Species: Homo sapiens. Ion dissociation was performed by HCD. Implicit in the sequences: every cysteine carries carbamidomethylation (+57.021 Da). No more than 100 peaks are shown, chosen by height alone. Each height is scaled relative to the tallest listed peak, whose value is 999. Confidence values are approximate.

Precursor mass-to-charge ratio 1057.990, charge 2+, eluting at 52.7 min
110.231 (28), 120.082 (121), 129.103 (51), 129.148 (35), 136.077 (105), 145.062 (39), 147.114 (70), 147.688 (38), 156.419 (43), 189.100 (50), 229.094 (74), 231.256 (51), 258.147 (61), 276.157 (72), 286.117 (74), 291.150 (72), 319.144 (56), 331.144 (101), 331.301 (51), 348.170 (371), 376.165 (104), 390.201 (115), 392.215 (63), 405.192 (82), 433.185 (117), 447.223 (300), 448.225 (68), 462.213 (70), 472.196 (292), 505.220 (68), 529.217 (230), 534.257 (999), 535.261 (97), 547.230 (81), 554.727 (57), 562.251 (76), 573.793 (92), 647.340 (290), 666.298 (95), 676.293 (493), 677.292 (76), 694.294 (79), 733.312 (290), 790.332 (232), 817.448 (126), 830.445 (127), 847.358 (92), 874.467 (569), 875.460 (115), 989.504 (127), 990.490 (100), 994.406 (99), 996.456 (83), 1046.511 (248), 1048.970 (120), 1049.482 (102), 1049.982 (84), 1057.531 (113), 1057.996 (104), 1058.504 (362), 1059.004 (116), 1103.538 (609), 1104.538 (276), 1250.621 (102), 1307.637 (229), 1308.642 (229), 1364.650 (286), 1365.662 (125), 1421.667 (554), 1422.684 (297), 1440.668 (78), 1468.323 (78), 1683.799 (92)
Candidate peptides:
- GGGGFGGGFGGGFGGDGGLLSGNEK: 99%
PTMs: none; Calculated monoisotopic mass: 2113.9453 Da; Protein match: Keratin, type I cytoskeletal 10 (KRT10, P13645); Taxon: Homo sapiens; Order not shown by the fragments: G18-L19
Annotation:
- imm. F, 120.082
- y1-H2O, 129.103
- internal-SG, 145.062
- y1, 147.114
- b4, 229.094
- y2-H2O, 258.147
- y2, 276.157
- internal-GGGF, 319.144
- a5, 348.170
- b5, 376.165
- y3, 390.201
- a6, 405.192
- b6, 433.185
- y4, 447.223
- y4 13C, 448.225
- b7-H2O, 472.196
- b8-H2O, 529.217
- y5, 534.257
- y5 13C, 535.261
- b8, 547.230
- y6, 647.340
- b9-H2O, 676.293
- b9-H2O 13C, 677.292
- b9, 694.294
- b10-H2O, 733.312
- b11-H2O, 790.332
- y8, 817.448
- b12-H2O, 847.358
- y9, 874.467
- y10, 989.504
- y11, 1046.511
- precursor-H2O 2+, 1048.970
- y12, 1103.538
- y12 13C, 1104.538
- y13, 1250.621
- y14, 1307.637
- y14 13C, 1308.642
- y15, 1364.650
- y15 13C, 1365.662
- y16, 1421.667